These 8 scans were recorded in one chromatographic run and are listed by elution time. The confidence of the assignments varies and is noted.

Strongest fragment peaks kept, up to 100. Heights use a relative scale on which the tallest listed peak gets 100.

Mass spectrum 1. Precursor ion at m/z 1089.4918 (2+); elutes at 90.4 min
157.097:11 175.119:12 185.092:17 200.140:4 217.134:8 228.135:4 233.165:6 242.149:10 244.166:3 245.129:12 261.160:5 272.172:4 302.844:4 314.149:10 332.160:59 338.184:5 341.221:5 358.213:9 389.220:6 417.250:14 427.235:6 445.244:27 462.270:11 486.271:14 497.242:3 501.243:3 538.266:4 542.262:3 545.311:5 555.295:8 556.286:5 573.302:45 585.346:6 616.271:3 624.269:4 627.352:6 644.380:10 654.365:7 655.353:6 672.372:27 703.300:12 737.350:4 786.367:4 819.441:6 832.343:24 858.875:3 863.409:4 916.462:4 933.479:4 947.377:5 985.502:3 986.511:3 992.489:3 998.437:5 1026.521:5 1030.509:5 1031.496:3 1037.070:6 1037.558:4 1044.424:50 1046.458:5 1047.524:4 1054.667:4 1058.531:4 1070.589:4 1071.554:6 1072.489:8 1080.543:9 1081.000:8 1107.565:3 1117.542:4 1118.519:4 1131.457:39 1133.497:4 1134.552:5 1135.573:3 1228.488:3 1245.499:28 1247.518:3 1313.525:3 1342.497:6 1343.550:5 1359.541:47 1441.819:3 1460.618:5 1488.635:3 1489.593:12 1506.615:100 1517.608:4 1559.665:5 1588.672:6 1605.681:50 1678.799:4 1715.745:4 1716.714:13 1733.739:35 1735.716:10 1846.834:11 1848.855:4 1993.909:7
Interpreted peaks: y1 at 175.119 | y2 at 338.184 | y3 at 501.243 | y4 at 616.271 | y5 at 703.300 | y6 at 832.343 | y7 at 947.377 | y8 at 1044.424 | y9 at 1131.457 | y10 at 1245.499 | y11 at 1359.541 | y12 at 1506.615 | y13 at 1605.681 | y14 at 1733.739 | y15 at 1846.834 | y16 at 1993.909 | b2 at 185.092 | b3 at 332.160 | b4 at 445.244 | b5 at 573.302 | b6 at 672.372 | b7 at 819.441 | b8 at 933.479 | b9 at 1047.524 | b10 at 1134.552 | y10-NH3 at 1228.488 | y12-NH3 at 1489.593 | y13-NH3 at 1588.672 | y14-H2O at 1715.745 | y14-NH3 at 1716.714 | b3-H2O at 314.149 | b4-H2O at 427.235 | b5-H2O at 555.295 | b6-H2O at 654.365 | b6-NH3 at 655.353 | b8-NH3 at 916.462 | b9-NH3 at 1030.509 | b10-NH3 at 1117.542 | a2 at 157.097 | a4 at 417.250 | a5 at 545.311 | a6 at 644.380 | int. QV-CO at 200.140 | int. PF-CO at 217.134 | int. QV at 228.135 | int. FL-CO at 233.165 | int. LQ at 242.149 | int. PF at 245.129 | int. FL at 261.160 | int. PFL at 358.213 | int. FLQ at 389.220 | int. PFLQ at 486.271
Best hit: SPFLQVFNNSPDESS(fo)YYR
Estimated confidence: 85%
Modified residues: formylation on S15
Monoisotopic mass: 2176.9702 Da
Mass error: -0.5 ppm
Intensity explained: 79%
Measured neutral mass: 2176.969 Da

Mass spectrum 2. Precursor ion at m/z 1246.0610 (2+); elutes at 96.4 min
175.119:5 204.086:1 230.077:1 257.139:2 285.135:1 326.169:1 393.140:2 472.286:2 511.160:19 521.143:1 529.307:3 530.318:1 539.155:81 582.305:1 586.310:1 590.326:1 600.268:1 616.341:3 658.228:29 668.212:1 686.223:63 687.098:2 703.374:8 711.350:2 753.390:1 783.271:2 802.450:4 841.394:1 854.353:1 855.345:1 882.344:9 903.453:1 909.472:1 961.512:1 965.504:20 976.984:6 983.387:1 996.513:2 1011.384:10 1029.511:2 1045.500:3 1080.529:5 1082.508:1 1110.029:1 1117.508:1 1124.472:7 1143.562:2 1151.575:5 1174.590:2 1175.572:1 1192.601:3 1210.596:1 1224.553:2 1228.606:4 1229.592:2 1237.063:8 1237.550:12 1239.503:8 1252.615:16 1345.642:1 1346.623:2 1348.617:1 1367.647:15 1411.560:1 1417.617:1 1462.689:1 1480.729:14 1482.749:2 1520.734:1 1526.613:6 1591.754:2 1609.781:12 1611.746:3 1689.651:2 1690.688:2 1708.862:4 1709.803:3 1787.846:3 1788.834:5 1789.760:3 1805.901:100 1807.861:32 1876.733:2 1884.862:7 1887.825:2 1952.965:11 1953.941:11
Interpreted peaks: y1 at 175.119 | y4 at 472.286 | y5 at 529.307 | y6 at 616.341 | y7 at 703.374 | y8 at 802.450 | y9 at 965.504 | y10 at 1080.529 | y11 at 1151.575 | y12 at 1252.615 | y13 at 1367.647 | y14 at 1480.729 | y15 at 1609.781 | y16 at 1708.862 | y17 at 1805.901 | y17²⁺ at 903.453 | y18 at 1952.965 | y18²⁺ at 976.984 | y19²⁺ at 1045.500 | y20²⁺ at 1110.029 | b4 at 539.155 | b5 at 686.223 | b6 at 783.271 | b7 at 882.344 | b8 at 1011.384 | b9 at 1124.472 | b10 at 1239.503 | b12 at 1411.560 | b13 at 1526.613 | b14 at 1689.651 | y15-H2O at 1591.754 | y17-NH3 at 1788.834 | b4-H2O at 521.143 | b5-H2O at 668.212 | a4 at 511.160 | a5 at 658.228 | a7 at 854.353 | a8 at 983.387 | p-H2O²⁺ at 1237.063 | p-NH3²⁺ at 1237.550 | int. HF-CO at 257.139 | int. HF at 285.135 | int. PVE at 326.169
Best hit: C(pyrocam)EEHFPVEIDTADYVSSGPSIR
Estimated confidence: 75%
Measured neutral mass: 2490.107 Da

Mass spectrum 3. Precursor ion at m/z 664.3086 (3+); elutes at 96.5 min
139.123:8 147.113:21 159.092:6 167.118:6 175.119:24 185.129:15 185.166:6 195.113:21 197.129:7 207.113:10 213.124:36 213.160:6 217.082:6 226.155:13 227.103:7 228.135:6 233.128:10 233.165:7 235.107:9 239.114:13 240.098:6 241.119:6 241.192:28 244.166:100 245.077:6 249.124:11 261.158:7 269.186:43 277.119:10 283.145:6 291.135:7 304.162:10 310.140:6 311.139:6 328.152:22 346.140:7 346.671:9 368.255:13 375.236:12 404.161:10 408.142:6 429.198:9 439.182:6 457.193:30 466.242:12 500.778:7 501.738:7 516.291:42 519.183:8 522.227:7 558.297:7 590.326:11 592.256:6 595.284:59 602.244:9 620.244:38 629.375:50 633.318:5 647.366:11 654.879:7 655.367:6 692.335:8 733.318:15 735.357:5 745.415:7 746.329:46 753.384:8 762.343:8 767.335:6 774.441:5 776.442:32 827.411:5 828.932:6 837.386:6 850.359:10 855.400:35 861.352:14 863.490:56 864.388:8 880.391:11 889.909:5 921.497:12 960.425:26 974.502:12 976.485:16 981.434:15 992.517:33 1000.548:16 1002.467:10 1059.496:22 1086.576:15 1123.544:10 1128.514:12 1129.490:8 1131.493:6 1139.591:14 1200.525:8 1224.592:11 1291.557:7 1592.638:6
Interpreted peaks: y1 at 147.113 | y2 at 244.166 | y6 at 762.343 | y8 at 976.485 | y9 at 1123.544 | y10 at 1224.592 | y14²⁺ at 889.909 | b2 at 213.124 | b3 at 328.152 | b4 at 457.193 | b6 at 767.335 | b9 at 1128.514 | y2-H2O at 226.155 | b2-H2O at 195.113 | b3-H2O at 310.140 | b4-H2O at 439.182 | b5-H2O at 602.244 | b7-H2O at 850.359 | a2 at 185.129 | a4 at 429.198 | int. DC(cam)K at 404.161 | int. DEY at 408.142
Best hit: (ac)-IGDEYFTFITDC(cam)KDPK
Estimated confidence: 75%
Measured neutral mass: 1989.904 Da

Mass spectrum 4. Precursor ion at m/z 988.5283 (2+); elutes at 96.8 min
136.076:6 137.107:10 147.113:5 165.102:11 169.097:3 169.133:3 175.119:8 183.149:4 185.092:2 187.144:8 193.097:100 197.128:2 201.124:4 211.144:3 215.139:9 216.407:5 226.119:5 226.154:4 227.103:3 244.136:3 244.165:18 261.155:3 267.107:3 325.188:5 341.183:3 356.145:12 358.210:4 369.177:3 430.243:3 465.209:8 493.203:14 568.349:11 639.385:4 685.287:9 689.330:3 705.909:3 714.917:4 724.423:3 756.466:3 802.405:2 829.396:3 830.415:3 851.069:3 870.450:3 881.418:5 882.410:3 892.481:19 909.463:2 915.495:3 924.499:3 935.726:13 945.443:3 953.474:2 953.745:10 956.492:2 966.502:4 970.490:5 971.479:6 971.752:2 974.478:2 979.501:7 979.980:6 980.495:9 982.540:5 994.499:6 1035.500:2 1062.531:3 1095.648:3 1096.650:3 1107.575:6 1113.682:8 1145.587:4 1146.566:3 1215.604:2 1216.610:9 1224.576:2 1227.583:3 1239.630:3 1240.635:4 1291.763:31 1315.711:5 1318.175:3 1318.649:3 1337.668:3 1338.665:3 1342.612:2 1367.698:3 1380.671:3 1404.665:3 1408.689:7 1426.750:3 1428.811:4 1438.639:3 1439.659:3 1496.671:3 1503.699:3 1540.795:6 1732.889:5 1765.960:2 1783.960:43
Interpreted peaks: nothing assigned
Best hit: no reliable match
Measured neutral mass: 1975.042 Da

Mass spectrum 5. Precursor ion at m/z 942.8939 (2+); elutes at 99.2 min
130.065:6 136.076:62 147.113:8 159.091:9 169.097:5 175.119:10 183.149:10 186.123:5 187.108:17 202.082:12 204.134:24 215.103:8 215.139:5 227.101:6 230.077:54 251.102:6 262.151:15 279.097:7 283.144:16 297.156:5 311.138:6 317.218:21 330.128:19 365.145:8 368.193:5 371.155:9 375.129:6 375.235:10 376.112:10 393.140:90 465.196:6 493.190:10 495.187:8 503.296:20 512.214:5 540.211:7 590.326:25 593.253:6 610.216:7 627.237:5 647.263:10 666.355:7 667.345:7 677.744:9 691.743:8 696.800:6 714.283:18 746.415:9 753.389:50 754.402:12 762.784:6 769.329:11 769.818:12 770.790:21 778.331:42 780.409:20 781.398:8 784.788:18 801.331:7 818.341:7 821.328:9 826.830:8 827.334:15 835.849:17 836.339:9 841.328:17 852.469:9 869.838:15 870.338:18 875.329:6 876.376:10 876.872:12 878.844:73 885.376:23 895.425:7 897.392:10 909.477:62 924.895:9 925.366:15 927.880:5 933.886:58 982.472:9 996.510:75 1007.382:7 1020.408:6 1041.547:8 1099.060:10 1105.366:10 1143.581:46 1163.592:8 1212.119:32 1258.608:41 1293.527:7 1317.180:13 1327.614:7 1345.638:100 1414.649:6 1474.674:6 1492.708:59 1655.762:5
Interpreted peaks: y1 at 147.113 | y2 at 204.134 | y3 at 317.218 | y4 at 503.296 | y5 at 666.355 | y6 at 780.409 | y8 at 1020.408 | y10 at 1293.527 | y10²⁺ at 647.263 | y11²⁺ at 696.800 | y12²⁺ at 778.331 | y13²⁺ at 835.849 | y14²⁺ at 885.376 | b2 at 215.103 | b3 at 330.128 | b4 at 493.190 | b9 at 1105.366 | y2-H2O at 186.123 | y12-H2O²⁺ at 769.329 | y12-NH3²⁺ at 769.818 | y13-H2O²⁺ at 826.830 | y13-NH3²⁺ at 827.334 | y14-H2O²⁺ at 876.376 | y14-NH3²⁺ at 876.872 | a2 at 187.108 | a4 at 465.196 | p-H2O²⁺ at 933.886 | imm(Y) at 136.076 | imm(W) at 159.091
Best hit: DVDYVC(cam)ISDNYWLGK with a calcium ion in place of two protons (+37.947 Da) (unlocalised)
Estimated confidence: 90%
Measured neutral mass: 1883.773 Da

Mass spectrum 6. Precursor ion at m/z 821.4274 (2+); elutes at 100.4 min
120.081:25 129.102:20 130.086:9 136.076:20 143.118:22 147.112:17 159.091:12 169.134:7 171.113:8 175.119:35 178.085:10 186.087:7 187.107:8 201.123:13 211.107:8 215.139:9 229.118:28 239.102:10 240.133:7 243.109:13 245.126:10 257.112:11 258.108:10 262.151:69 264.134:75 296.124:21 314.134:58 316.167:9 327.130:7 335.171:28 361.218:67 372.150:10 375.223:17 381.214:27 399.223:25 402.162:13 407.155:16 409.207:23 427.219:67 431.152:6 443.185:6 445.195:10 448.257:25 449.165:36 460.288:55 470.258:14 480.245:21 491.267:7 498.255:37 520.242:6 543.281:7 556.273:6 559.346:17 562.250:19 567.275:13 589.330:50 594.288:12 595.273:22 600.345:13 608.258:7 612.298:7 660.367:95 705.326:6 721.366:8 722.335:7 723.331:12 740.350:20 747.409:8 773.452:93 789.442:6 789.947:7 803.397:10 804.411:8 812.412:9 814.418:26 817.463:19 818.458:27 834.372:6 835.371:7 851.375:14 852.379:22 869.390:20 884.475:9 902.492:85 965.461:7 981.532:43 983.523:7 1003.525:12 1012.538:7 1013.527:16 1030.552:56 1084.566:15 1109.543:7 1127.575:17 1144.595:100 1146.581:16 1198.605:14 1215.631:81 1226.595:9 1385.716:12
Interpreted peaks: y1 at 147.112 | y5 at 600.345 | y7 at 884.475 | y8 at 981.532 | y8²⁺ at 491.267 | b4 at 449.165 | b5 at 562.250 | y1-H2O at 129.102 | y1-NH3 at 130.086 | b4-H2O at 431.152 | a1 at 178.085 | p-H2O²⁺ at 812.412 | imm(F) at 120.081 | imm(Y) at 136.076 | imm(W) at 159.091
Best hit: (ac)-YGGELVPHFPAWVK
Estimated confidence: 40%
Measured neutral mass: 1640.840 Da

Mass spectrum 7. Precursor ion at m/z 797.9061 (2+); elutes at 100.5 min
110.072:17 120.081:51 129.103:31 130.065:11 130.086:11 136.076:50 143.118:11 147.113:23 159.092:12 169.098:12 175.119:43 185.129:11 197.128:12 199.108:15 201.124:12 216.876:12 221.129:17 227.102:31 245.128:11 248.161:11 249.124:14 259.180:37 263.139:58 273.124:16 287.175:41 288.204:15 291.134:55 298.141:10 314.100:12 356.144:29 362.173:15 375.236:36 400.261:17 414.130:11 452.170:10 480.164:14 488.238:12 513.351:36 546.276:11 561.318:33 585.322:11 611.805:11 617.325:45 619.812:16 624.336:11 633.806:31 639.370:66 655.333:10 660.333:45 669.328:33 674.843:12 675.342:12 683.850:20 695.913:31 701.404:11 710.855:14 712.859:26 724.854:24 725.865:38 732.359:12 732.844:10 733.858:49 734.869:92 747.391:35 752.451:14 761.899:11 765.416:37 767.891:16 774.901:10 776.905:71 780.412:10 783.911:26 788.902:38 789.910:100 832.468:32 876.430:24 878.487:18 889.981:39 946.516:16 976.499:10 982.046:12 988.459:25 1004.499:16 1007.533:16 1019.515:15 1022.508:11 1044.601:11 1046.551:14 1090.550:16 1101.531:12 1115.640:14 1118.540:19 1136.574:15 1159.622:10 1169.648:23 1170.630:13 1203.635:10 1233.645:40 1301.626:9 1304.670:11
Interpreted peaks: y1 at 147.113 | y2 at 248.161 | y7 at 765.416 | y8 at 878.487 | y9 at 1007.533 | y10 at 1136.574 | y11 at 1233.645 | y11²⁺ at 617.325 | y12 at 1304.670 | b2 at 291.134 | b3 at 362.173 | b9 at 988.459 | y1-H2O at 129.103 | y1-NH3 at 130.086 | y11-CH4SO²⁺ at 585.322 | b2-H2O at 273.124 | a2 at 263.139 | p-H2O²⁺ at 788.902 | int. APE at 298.141 | int. PEE at 356.144 | imm(F) at 120.081
Best hit: (ac)-TFAPEEISAM(ox)VLTK
Estimated confidence: 80%
Measured neutral mass: 1593.798 Da

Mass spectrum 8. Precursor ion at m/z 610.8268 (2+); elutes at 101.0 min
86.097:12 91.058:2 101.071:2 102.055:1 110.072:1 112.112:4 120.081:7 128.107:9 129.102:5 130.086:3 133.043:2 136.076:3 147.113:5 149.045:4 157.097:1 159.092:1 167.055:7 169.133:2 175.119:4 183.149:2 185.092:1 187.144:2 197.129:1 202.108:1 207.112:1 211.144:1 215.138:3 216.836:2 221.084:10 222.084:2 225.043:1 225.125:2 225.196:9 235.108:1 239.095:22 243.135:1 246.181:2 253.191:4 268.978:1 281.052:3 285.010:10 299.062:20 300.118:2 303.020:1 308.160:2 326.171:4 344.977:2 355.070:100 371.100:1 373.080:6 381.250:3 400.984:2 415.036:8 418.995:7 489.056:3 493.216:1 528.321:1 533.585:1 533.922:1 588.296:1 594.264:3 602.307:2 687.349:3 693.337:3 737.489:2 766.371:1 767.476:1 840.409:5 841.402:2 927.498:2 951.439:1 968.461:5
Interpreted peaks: y1 at 175.119 | y4 at 493.216 | y5 at 594.264 | y6 at 693.337 | y7 at 840.409 | y8 at 968.461 | b2 at 253.191 | b3 at 381.250 | b4 at 528.321 | y8-NH3 at 951.439 | a1 at 112.112 | a2 at 225.196 | p-NH3²⁺ at 602.307 | imm(L/I) at 86.097 | imm(Q) at 101.071 | imm(F) at 120.081 | imm(C(cam)) at 133.043
Best hit: (+26)-LLQFVTGTC(cam)R
Estimated confidence: 75%
Measured neutral mass: 1219.639 Da

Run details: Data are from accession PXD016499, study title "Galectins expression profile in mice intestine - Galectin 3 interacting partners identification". The sample analysed here came from Mus musculus. Sample details: strain: C57BL/6; material: jejunum enterocytes. The enzyme used for digestion was trypsin. These are HCD spectra.